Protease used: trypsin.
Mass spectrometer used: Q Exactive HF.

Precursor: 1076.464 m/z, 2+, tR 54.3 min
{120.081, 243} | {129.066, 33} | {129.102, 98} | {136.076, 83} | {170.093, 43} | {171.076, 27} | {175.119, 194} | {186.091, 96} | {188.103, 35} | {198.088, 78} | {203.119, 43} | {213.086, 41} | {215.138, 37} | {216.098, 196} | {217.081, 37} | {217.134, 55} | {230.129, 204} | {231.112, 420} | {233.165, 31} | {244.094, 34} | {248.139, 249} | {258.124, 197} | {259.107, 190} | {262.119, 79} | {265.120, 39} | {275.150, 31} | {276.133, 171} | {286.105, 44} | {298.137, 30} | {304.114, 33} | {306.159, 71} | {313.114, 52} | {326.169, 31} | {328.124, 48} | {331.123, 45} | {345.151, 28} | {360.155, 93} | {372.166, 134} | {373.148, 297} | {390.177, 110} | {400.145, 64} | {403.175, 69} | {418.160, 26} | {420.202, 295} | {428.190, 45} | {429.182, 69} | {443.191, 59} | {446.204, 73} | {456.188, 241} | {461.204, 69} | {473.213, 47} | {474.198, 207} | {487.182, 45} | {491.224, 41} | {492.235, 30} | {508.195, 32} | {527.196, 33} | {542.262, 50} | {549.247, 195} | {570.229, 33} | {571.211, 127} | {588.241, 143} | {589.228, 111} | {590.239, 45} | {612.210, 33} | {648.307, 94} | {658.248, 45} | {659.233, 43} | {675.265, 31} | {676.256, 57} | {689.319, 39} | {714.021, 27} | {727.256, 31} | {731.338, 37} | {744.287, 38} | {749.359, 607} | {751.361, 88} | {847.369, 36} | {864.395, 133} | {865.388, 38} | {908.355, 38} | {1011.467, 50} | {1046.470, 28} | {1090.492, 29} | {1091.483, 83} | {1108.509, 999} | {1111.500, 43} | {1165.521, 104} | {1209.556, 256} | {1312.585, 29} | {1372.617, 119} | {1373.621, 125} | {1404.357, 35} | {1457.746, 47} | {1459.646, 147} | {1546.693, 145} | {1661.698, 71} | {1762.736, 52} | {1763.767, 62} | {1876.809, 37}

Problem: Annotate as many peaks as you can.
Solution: 175.119 -> y1+ +R; 306.159 -> y2+ +M; 420.202 -> y3+ +N; 549.247 -> y4+ +E; 648.307 -> y5+ +V; 749.359 -> y6+ +T; 864.395 -> y7+ +D; 1011.467 -> y8+ +F; 1108.509 -> y9+ +P; 1209.556 -> y10+ +T; 1372.617 -> y11+ +Y; 1459.646 -> y12+ +S; 1546.693 -> y13+ +S; 1661.698 -> y14+ +D; 1762.736 -> y15+ +T; 1876.809 -> y16+ +N; 276.133 -> b2+ +QF; 390.177 -> b3+ +N; 491.224 -> b4+ +T; 403.175 -> y3-NH3+; 731.338 -> y6-H2O+; 847.369 -> y7-NH3+; 1090.492 -> y9-H2O+; 1091.483 -> y9-NH3+; 258.124 -> b2-H2O+; 259.107 -> b2-NH3+; 372.166 -> b3-H2O+; 373.148 -> b3-NH3+; 473.213 -> b4-H2O+; 474.198 -> b4-NH3+; 588.241 -> b5-H2O+; 589.228 -> b5-NH3+; 675.265 -> b6-H2O+; 676.256 -> b6-NH3+; 248.139 -> a2+; 188.103 -> internal NT-CO; 198.088 -> internal NT-H2O; 216.098 -> internal NT; 217.081 -> internal TD; 244.094 -> internal EN; 262.119 -> internal FN; 265.120 -> internal YT; 286.105 -> internal TDS-H2O; 304.114 -> internal TDS; 313.114 -> internal NTD-H2O; 331.123 -> internal NTD; 360.155 -> internal PFD; 461.204 -> internal TPFD; 120.081 -> F immonium; 136.076 -> Y immonium; 1373.621 -> y11+ iso1

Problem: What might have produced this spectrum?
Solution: QFNTDSSYTPFDTVENMR
Confidence in the match: 99%
Competing matches: -

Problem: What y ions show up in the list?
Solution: y1, y2, y3, y4, y5, y6, y7, y8, y9, y10, y11, y12, y13, y14, y15 and y16.

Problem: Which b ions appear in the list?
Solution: b2, b3 and b4.

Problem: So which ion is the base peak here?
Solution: It is y9+ at m/z 1108.509: the last 9 residues (PFDTVENMR), charge 1+.